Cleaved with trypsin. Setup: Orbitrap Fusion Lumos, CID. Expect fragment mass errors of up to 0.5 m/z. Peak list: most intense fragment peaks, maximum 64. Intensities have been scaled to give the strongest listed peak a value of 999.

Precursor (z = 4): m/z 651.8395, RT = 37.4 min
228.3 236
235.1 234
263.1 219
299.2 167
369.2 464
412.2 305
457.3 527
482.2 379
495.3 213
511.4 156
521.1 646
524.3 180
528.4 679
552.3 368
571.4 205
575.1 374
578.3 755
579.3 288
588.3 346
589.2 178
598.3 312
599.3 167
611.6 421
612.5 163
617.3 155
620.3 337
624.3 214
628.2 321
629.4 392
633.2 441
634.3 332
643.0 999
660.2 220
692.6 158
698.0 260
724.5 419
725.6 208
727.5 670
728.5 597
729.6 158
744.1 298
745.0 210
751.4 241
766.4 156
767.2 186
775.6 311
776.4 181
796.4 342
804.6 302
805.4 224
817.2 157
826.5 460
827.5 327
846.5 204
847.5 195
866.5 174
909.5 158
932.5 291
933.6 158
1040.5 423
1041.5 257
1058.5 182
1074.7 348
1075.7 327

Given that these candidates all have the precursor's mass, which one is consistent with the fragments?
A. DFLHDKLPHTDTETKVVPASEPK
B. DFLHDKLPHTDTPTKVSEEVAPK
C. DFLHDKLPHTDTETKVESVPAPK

C, that is, DFLHDKLPHTDTETKVESVPAPK. Matched ions (b and y): 15 for A, 10 for B and 17 for C.

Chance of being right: 99%
Identified fragments: 235.1 a2+ | 263.1 b2+ | 412.2 y4+ | 495.3 b4-H2O+ | 511.4 y5+ | 552.3 b9++ | 598.3 y6+ | 617.3 y17+++ | 628.2 b5+ | 727.5 y7+ | 744.1 y20+++ | 751.4 y14++ | 775.6 b13++ | 817.2 b14-H2O++ | 826.5 y8+